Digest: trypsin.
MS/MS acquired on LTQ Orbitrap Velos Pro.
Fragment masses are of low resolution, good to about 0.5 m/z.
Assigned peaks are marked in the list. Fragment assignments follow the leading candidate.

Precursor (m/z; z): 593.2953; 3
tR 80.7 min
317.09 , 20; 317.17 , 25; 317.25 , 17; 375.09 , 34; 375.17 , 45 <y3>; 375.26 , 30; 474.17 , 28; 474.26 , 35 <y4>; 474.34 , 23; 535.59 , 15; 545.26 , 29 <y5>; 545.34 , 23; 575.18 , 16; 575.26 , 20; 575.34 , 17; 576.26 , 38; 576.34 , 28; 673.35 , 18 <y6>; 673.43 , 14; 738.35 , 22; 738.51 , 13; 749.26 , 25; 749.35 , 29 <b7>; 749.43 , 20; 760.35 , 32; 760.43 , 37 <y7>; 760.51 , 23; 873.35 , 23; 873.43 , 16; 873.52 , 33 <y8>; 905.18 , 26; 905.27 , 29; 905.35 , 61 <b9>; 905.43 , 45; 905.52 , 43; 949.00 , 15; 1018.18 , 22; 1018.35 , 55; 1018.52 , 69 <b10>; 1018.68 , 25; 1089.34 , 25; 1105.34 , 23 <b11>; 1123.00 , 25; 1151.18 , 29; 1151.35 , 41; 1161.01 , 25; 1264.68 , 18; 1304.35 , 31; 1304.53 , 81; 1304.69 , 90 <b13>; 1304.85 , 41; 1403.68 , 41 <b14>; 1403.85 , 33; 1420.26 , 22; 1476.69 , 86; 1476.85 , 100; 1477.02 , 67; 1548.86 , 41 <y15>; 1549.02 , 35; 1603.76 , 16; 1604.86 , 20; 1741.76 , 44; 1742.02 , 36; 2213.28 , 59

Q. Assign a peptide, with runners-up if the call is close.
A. NDAYDAVGVISQAVNNK (99%)

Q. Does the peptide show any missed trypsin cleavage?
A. None present.

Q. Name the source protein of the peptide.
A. Cell division protein FtsZ (ftsZ, A0AAE2EJT1, Mycoplasma mycoides), residues 269 to 285.

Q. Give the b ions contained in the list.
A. b7, b9, b10, b11, b13 and b14.

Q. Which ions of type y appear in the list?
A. y3, y4, y5, y6, y7, y8 and y15.